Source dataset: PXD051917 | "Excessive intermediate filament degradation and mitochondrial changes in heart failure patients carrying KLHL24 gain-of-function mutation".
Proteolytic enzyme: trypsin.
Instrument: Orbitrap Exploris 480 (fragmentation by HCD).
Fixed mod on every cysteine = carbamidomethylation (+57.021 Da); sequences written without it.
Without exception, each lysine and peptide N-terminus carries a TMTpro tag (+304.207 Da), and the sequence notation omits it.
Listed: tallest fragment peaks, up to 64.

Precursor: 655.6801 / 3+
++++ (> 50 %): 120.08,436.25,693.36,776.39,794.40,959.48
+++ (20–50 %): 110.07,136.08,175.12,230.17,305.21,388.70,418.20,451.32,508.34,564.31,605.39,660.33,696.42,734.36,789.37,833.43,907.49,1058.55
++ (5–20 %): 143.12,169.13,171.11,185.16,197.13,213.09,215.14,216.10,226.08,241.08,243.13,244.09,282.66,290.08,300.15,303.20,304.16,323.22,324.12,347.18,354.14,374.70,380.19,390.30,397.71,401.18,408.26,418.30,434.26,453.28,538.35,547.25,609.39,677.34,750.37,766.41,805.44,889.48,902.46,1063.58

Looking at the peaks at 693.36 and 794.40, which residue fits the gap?
The peaks are 101.04 apart, matching threonine (T) with residue mass 101.05.

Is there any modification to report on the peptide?
No, nothing to report.

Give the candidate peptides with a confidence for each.
  MQETLVGLELENER (prob. 0.99)

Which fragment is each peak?
- y8, 959.48
- b1, 436.25
- b4, 794.40
- b3, 693.36
- b4-H2O, 776.39
- b2, 564.31
- y5, 660.33
- y1, 175.12
- y6, 789.37
- y9, 1058.55
- b5, 907.49
- tag ion, 305.21
- y3, 418.20
- y4, 547.25
- int(GL-CO), 143.12
- int(EN), 244.09
- int(TL-H2O), 197.13
- y7, 902.46
- int(GL), 171.11
- int(LE), 243.13
- int(TL), 215.14
- int(GLE), 300.15
- a4, 766.41
- b5-H2O, 889.48
- int(EN-H2O), 226.08
- y3-NH3, 401.18
- b7, 1063.58
- int(EN-CO), 216.10
- a1, 408.26
- y2, 304.16

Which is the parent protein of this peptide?
Mitotic spindle assembly checkpoint protein MAD1 (MAD1L1, Q9Y6D9), residues 296 to 309.